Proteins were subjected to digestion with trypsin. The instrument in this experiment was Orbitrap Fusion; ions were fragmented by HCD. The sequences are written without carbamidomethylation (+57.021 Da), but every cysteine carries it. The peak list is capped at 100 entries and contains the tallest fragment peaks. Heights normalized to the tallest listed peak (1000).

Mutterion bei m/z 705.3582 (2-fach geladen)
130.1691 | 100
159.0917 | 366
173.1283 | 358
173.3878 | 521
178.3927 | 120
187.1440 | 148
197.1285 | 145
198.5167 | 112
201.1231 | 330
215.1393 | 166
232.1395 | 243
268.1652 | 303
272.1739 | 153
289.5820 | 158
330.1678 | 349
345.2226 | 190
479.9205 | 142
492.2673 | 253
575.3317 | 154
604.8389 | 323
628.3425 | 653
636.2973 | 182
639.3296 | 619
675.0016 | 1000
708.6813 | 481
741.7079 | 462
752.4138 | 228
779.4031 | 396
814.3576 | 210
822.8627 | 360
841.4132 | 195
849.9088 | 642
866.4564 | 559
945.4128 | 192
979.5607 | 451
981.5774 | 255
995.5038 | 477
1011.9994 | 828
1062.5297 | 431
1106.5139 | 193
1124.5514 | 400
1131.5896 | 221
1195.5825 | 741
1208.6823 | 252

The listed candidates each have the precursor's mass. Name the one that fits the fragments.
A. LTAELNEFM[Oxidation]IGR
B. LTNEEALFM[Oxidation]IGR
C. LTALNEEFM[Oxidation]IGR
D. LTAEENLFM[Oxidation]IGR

Candidate D: LTAEENLFM[Oxidation]IGR. For the b and y ions, the match counts are 8 for A, 7 for B, 7 for C and 10 for D.

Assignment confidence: firm, 99%
Explained peaks: 1195.5825 = y10 | 639.3296 = y5 | 866.4564 = y7 | 995.5038 = y8 | 1124.5514 = y9 | 268.1652 = b3-H2O | 492.2673 = y4 | 232.1395 = y2 | 752.4138 = y6 | 1106.5139 = y9-H2O | 345.2226 = y3 | 215.1393 = b2 | 575.3317 = y5-CH4SO | 187.1440 = a2 | 197.1285 = b2-H2O